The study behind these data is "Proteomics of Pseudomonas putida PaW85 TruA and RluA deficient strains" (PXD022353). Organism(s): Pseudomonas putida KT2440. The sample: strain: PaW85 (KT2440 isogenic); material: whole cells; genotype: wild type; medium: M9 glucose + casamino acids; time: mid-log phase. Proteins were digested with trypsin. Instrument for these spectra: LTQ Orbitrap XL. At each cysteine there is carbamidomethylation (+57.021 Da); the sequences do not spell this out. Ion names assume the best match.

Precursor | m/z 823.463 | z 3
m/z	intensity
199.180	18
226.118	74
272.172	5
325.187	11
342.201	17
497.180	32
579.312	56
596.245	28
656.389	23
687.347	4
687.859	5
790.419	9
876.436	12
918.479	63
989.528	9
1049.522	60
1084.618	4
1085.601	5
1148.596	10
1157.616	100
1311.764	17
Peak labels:
y11 1157.616
y11^2 579.312
b12^2 656.389
a2 199.180
b12 1311.764
b3 342.201
y8 876.436
y9 989.528
b10 1084.618
Possible sequences: {"LLDMLAKGELKVPAINVNDSVTK": 0.60}